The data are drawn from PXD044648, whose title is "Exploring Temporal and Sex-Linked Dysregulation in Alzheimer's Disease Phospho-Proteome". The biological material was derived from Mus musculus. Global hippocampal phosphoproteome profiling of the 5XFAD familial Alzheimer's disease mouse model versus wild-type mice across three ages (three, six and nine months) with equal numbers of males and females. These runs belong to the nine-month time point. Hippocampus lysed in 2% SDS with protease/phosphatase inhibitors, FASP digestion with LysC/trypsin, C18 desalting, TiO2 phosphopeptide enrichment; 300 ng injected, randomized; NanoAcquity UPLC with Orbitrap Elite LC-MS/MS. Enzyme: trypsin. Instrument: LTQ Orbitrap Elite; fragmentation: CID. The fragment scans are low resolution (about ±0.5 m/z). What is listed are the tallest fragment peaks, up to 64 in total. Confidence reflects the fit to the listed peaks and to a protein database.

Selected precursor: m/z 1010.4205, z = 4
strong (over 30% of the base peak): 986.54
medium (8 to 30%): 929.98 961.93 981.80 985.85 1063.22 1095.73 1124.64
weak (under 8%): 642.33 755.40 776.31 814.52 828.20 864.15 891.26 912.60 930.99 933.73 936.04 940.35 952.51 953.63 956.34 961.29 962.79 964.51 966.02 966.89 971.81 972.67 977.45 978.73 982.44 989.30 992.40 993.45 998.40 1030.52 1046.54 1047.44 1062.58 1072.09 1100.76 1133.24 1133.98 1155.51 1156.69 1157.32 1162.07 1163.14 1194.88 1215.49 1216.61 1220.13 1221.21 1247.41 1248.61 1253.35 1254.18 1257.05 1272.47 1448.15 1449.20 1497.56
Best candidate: SPLC[Carbamidomethyl]LALPGHPGALEGRPEEDEDTEDS[Phospho]EES[Phospho]DEELR, probability 85%; SPLC[Carbamidomethyl]LALPGHPGALEGRPEEDEDT[Phospho]EDSEES[Phospho]DEELR, probability 10%
Modifications: carbamidomethylation on C4, phosphorylation on S27 and phosphorylation on S30
Elemental formula: C159H250N44O73P2S
Monoisotopic mass: 4037.6399 Da
Precursor mass error: +3.2 ppm
Intensity explained: 17%
Bonds covered: 8 of 34
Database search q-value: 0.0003
Taxon: Mus musculus
Measured neutral mass: 4037.653 Da
Residues whose order the peaks leave open: S1-A6, G9-H10, P11-D23, E25-D26, S27-E29, S30-R35
Peak identities (first sequence): 1095.73 y28+++; 985.85 precursor-H3PO4++++; 1063.22 y27+++; 755.40 b7; 1497.56 y11; 1046.54 b10; 1253.35 y9; 1221.21 b23++; 642.33 b6; 1155.51 y9-H3PO4; 828.20 y6; 1254.18 y9 isotope